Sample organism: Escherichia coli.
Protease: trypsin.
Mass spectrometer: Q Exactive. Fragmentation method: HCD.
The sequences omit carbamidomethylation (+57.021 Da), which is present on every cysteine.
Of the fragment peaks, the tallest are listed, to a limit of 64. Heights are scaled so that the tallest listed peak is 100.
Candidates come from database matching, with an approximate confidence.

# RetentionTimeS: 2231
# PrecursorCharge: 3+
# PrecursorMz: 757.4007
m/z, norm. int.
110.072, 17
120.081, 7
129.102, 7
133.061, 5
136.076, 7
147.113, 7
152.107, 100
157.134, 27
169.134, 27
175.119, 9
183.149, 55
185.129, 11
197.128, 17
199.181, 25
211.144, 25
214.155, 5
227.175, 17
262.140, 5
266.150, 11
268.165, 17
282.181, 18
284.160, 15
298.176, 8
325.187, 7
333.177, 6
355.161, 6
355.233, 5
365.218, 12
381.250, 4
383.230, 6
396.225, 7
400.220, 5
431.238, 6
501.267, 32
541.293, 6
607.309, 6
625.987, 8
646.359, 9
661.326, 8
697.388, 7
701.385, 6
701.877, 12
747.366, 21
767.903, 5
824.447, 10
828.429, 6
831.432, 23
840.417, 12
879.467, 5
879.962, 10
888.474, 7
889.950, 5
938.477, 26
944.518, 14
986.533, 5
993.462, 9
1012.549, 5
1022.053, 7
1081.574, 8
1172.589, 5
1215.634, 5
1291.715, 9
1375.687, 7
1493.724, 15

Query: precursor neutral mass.
By the relation M = (m/z − 1.00728) × 3, M is 2269.180 Da.

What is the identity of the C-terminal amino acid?
Lysine (K).

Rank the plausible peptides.
ALPLPVSVPSHCALMK(cr)PAADK (90%)

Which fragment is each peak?
imm H: 110.072
y1-H2O: 129.102
y1: 147.113
a2: 157.134
b2: 185.129
y2: 262.140
internal-PVS-H2O: 266.150
b3: 282.181
internal-PVS: 284.160
y3: 333.177
internal-PAAD: 355.161
internal-K(cr)PA: 365.218
internal-PVSV: 383.230
y5: 501.267
y6: 697.388
y13²⁺: 747.366
y7: 828.429
y15²⁺: 840.417
y16²⁺: 889.950
y17²⁺: 938.477
y9: 1012.549
y10: 1172.589
y13: 1493.724

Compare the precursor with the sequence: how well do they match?
m/z (calc) = 757.4060; error = -7.0 ppm.

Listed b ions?
b2 and b3.

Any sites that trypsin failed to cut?
There are none.

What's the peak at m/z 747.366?
At m/z 747.366 the ion is y13²⁺, which denotes the last 13 residues (PSHCALMKPAADK), charge 2+.